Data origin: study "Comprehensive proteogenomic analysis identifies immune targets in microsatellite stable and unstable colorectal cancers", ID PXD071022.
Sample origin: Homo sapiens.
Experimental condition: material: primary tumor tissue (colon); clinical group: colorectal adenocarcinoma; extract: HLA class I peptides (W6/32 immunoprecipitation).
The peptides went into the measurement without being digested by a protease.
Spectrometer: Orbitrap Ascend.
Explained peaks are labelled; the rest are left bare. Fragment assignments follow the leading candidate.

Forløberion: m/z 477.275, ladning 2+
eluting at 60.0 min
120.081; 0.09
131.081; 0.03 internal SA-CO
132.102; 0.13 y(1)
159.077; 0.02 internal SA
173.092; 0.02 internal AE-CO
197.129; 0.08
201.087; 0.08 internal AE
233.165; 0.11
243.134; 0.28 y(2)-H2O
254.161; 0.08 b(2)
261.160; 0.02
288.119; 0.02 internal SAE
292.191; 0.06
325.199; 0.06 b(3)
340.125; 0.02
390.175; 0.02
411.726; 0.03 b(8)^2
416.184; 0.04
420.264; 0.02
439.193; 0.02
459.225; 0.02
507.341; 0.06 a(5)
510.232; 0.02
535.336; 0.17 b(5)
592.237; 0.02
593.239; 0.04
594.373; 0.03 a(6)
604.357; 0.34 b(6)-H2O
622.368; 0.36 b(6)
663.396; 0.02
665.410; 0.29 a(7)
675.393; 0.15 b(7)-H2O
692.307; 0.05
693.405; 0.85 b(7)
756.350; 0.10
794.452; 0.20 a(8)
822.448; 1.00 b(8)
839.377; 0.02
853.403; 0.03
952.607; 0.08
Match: RPAPLSAEL - confident, 99%
Chemical formula: C42H72N12O13
Calculated monoisotopic mass: 952.5342 Da
Protein's organism: Homo sapiens
Order not fixed by the main ion series: R1-P2, P4-L5